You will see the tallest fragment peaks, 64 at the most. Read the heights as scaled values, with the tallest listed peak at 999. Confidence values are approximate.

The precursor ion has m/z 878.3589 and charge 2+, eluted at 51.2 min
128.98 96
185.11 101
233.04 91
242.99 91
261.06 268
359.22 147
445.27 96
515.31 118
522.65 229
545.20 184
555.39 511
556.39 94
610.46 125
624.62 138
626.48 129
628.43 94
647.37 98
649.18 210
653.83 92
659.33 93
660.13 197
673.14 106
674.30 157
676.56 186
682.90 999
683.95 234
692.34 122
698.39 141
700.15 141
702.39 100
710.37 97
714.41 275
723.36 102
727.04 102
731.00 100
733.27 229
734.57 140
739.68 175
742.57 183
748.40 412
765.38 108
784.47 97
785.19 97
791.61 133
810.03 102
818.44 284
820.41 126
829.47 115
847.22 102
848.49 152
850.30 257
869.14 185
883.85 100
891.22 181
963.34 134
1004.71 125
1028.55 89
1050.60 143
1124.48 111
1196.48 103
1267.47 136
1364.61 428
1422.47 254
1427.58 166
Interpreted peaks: 233.04 is a(2); 242.99 is b(2)-18; 261.06 is b(2); 545.20 is y(5); 659.33 is y(6)-17; 676.56 is y(6); 682.90 is y(12)(2+); 748.40 is y(13)(2+); 850.30 is y(7); 963.34 is y(8); 1050.60 is y(9); 1267.47 is y(11); 1364.61 is y(12)
Sequence: MEMPGC(cam)SLC(pam)MGNQAR
How sure: 0.90
Error: +0.1 ppm; Bonds covered: 8 of 14; Observed mass: 1754.703 Da; Residues the ladder does not order: M1-E2, G5-C6, G11-R15

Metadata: Enzyme used for proteolysis: trypsin. How were the spectra acquired? On Orbitrap Fusion, using HCD. Fragment masses are of low resolution, good to about 0.5 m/z.